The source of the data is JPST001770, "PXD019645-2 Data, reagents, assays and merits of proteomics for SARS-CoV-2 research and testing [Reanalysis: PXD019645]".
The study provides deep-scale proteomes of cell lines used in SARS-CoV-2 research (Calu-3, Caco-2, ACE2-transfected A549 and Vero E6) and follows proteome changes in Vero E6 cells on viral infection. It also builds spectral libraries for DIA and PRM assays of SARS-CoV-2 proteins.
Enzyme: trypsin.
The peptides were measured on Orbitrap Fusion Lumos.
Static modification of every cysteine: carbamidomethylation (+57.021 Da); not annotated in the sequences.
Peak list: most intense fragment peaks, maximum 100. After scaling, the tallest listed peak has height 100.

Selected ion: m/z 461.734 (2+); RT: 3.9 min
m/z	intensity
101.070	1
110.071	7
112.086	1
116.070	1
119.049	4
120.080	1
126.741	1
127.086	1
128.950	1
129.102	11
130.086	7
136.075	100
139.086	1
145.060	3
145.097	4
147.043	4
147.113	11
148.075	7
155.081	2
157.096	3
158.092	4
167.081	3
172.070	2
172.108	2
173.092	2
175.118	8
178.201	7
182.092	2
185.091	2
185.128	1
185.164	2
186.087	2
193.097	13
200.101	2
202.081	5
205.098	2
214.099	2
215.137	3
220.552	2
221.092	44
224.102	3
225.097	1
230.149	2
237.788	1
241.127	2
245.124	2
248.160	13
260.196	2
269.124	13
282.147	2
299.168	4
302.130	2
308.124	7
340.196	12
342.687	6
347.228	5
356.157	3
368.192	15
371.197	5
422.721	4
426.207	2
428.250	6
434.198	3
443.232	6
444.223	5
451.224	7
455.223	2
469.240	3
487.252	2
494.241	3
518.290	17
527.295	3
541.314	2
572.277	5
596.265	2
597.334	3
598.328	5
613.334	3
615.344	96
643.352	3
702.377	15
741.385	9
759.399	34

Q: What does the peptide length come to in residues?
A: Number of residues: 9.

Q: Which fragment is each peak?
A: Imm-Y = 136.075, y6 = 615.344, b2 = 221.092, y8 = 759.399, y5 = 518.290, y7 = 702.377, int PGNV = 368.192, y2 = 248.160, int PGN = 269.124, a2 = 193.097, y1-18 = 129.102, y1 = 147.113, y8-18 = 741.385, y1-17 = 130.086, b3 = 308.124, y7-18^2 = 342.687, y3 = 347.228, y8-18^2 = 371.197, y6-18^2 = 299.168, int SPGN = 356.157, int SP-18 = 167.081, int PGNVT = 469.240, int SP-28 = 157.096, int GS = 145.060, y6-18 = 597.334, y2-18 = 230.149, int PG = 155.081, int GN = 172.070, int SP = 185.091, int PG-28 = 127.086

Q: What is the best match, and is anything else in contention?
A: {"YGSPGNVTK": 0.99}